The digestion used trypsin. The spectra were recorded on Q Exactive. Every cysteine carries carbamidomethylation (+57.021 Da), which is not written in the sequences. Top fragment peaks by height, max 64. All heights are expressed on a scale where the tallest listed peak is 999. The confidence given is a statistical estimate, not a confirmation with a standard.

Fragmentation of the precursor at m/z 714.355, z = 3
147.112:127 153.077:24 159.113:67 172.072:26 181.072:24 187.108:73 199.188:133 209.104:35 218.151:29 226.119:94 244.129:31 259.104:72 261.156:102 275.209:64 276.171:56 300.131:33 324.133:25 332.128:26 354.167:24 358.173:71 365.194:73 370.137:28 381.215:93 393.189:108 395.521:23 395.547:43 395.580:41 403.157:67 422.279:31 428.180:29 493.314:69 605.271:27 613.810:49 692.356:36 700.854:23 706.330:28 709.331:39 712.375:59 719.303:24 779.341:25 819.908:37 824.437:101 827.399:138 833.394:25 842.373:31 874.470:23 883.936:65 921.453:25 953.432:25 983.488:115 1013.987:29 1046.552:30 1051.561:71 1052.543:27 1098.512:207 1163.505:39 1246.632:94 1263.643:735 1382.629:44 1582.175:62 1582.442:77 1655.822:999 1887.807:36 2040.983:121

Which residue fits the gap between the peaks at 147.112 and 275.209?
The step is 128.097; lysine (K) has residue mass 128.095 and matches it.

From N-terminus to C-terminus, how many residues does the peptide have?
It contains 20 residues.

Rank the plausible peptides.
VSNGQPASHPDNIAMEAFKK
Conf.: confident, 98%

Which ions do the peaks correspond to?
147.112 is y(1); 159.113 is a(2); 172.072 is NG internal; 187.108 is b(2); 226.119 is QP internal; 259.104 is SNG internal; 275.209 is y(2); 276.171 is FK internal; 300.131 is NGQ internal; 332.128 is AME internal; 358.173 is b(4); 393.189 is PASH internal; 422.279 is y(3); 493.314 is y(4); 605.271 is PASHPD internal; 700.854 is y(12)++; 819.908 is y(15)-NH3++; 824.437 is y(7); 883.936 is y(16)-NH3++; 1051.561 is y(9); 1263.643 is y(11); 1655.822 is y(15)

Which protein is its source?
TRAP transporter solute receptor, DctP family (FUT82_00205, A0A0B7H2K0, Treponema phagedenis), residues 34 to 53.

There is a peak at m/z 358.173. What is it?
What appears at m/z 358.173 is b(4), namely the first 4 residues (VSNG), charge 1+.

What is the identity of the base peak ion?
m/z: 1655.822 | Ion: y(15) | Description: the last 15 residues (PASHPDNIAMEAFKK), charge 1+